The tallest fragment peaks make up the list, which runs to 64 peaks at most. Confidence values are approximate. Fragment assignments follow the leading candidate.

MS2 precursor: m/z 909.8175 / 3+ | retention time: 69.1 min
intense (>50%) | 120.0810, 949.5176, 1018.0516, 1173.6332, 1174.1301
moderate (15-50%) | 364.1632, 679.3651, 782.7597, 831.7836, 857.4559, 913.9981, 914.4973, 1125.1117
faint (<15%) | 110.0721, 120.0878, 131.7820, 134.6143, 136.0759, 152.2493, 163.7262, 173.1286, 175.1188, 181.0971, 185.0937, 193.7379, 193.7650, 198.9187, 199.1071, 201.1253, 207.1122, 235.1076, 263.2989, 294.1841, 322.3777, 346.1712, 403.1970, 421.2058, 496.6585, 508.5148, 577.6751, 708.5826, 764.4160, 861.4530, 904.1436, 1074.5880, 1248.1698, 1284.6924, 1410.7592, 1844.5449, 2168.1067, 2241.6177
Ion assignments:
y1+	175.1188
y11+	1284.6924
y13++	764.4160
y14++	857.4559
y15++	913.9981
y16++	949.5176
y17++	1018.0516
y18++	1074.5880
y19++	1125.1117
y20++	1173.6332
y20+++	782.7597
y21+++	831.7836
b2+	235.1076
b3-H2O+	364.1632
a2+	207.1122
parent-NH3+++	904.1436
PT-H2O internal	181.0971
PT internal	199.1071
imm H	110.0721
imm F	120.0810
y15++ isotope	914.4973
y20++ isotope	1174.1301
Best candidate: FSFPTIHAIWSRPESTQVQNILR - 99%
Modified residues: none | Monoisotopic mass: 2726.4293 Da | Mass error: +0.5 ppm | Matched intensity: 78% | Protein match: Geranylgeranyl pyrophosphate synthase (GGPS1, O95749) | Taxon: Homo sapiens

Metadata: The sample was obtained from Homo sapiens. Digestion was done with trypsin. Ion dissociation was performed by HCD.